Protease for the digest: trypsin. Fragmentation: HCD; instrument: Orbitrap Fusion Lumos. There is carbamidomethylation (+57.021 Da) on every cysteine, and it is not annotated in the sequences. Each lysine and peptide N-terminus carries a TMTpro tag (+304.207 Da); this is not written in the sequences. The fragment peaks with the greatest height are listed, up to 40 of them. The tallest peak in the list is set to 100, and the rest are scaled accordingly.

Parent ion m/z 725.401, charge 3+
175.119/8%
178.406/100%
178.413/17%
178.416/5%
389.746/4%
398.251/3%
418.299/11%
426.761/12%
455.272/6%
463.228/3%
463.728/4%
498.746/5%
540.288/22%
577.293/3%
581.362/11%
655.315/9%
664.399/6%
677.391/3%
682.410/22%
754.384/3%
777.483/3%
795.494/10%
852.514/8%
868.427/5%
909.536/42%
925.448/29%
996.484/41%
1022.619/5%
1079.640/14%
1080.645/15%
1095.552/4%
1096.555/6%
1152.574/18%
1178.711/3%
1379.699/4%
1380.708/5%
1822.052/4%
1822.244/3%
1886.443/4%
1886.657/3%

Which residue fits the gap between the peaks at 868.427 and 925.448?
Peak-to-peak difference 57.021; matches glycine (G), residue mass 57.021.

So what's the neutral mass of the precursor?
Mass (neutral) 2173.181 Da, computed as (m/z − 1.00728) × 3.

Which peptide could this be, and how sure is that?
IYTLGGLGVAGNVDHVER
Confidence: near certain

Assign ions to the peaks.
909.54 b6 | 996.48 y9 | 925.45 y8 | 540.29 y4 | 682.41 b3 | 1152.57 y11 | 1080.65 b8 isotope | 1079.64 b8 | 418.30 b1 | 581.36 b2 | 795.49 b4 | 655.32 y5 | 852.51 b5 | 175.12 y1 | 664.40 b3-H2O | 1022.62 b7 | 498.75 y9++ | 868.43 y7 | 1380.71 y14 isotope | 1095.55 y10 | 1379.70 y14 | 1178.71 b9 | 777.48 b4-H2O | 754.38 y6 | 463.23 y8++

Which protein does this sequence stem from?
Kelch-like protein 29 (KLHL29, Q96CT2), residues 685 to 702.

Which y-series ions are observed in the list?
y1, y4, y5, y6, y7, y8, y9, y10, y11 and y14.